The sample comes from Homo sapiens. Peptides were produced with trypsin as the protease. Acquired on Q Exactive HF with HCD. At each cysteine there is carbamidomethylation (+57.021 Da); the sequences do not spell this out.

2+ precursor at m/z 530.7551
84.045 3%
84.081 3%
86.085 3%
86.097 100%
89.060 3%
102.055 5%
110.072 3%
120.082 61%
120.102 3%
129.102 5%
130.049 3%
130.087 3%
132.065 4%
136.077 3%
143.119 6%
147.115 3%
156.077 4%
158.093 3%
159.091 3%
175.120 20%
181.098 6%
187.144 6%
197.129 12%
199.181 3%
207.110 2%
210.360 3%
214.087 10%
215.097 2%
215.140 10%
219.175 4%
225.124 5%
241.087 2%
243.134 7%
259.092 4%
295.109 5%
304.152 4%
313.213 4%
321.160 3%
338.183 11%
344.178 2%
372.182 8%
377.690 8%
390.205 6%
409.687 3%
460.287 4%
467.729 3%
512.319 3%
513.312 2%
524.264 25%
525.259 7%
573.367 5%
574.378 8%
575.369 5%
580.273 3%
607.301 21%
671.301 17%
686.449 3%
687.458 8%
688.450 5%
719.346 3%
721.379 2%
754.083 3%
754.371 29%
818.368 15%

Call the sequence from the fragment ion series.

A neutral mass of 1059.496 Da follows from the precursor at m/z 530.7551 with charge 2+.

Series: y; read from: C-terminus; start: water plus a proton (19.018):
y1 175.120: +156.102 = R
y2 338.183: +163.063 = Y
y3 524.264: +186.081 = W
y4 671.301: +147.037 = M(+15.99)
y5 818.368: +147.067 = F
Last y ion to whole peptide (MH+): 242.13 = maybe E + L/I, or K + N; order not shown

b series, read from the N-terminus, beginning at a proton (1.007):
b1 130.049: +129.042 = a mass that would fit E
b2 243.134: +113.085 = L/I
b3 390.205: +147.071 = F

That gives <gap 129.042>LFM[+15.9949]WYR; these steps do not settle the rest. L stands for leucine or isoleucine, which have the same mass.

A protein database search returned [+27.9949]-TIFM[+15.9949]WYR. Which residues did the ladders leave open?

[+27.9949]-T weighs 129.043, for the gap of 129.042.
Calculated mass 1059.485 Da; observed 1059.496 Da.

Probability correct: 85%
Fragment assignments: 86.097 = Imm-L/I, 120.082 = Imm-F, 754.371 = y5-CH4SO, 524.264 = y3, 607.301 = y4-CH4SO, 175.120 = y1, 671.301 = y4, 818.368 = y5, 338.183 = y2, 215.140 = a2, 377.690 = y5-CH4SO²⁺, 243.134 = b2, 390.205 = b3, 225.124 = b2-H2O, 295.109 = internal-FM[+15.9949], 102.055 = a1, 409.687 = y5²⁺, 136.077 = Imm-Y, 159.091 = Imm-W, 158.093 = y1-NH3, 321.160 = y2-NH3, 130.049 = b1